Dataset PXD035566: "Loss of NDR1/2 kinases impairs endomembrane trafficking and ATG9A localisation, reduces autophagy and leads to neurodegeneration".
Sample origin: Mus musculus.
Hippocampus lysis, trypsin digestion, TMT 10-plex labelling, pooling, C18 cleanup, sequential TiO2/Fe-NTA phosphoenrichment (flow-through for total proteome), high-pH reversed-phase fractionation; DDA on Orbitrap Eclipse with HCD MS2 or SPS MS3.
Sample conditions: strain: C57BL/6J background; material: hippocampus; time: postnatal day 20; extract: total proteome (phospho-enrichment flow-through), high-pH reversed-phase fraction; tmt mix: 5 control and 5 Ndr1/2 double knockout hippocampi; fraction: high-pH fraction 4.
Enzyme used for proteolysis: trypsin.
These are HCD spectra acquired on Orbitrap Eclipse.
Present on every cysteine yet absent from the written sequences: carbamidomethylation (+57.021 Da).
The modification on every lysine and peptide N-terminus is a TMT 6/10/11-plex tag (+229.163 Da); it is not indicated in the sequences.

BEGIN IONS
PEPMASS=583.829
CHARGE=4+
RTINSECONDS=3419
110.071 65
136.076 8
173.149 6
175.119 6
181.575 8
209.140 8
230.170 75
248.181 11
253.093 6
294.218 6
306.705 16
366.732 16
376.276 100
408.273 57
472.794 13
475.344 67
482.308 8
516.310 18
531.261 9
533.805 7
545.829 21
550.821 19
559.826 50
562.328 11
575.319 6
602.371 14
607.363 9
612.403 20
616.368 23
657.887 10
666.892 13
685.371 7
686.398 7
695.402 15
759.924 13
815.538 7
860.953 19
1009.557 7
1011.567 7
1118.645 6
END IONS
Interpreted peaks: {"y1 +K": 376.276, "y2 +V": 475.344, "y3 +H": 612.403, "y3^2": 306.705, "b1^2 +K": 294.218, "b3 +ID": 815.538, "b3^2": 408.273, "b4^2 +E": 472.794, "b5^2 +S": 516.310, "b6 +S": 1118.645, "b6^2": 559.826, "b7^2 +L": 616.368, "b8^2 +T": 666.892, "b9^2 +G": 695.402, "b10^2 +E": 759.924, "b12^2 +SD": 860.953, "b6-H2O^2": 550.821, "b7-H2O^2": 607.363, "b8-H2O^2": 657.887, "b9-H2O^2": 686.398, "int(DH)": 253.093, "Imm-H": 110.071, "whole tag": 230.170}
Likeliest peptide: KIDESSLTGESDHVK (almost certain, 99%)
Modified residues: only the fixed ones
Monoisotopic mass: 2331.2890 Da
Matched intensity: 80%
Measured neutral mass: 2331.287 Da
Cleavage: one end was not made by the enzyme
Residues whose order the peaks leave open: I2-D3, S11-D12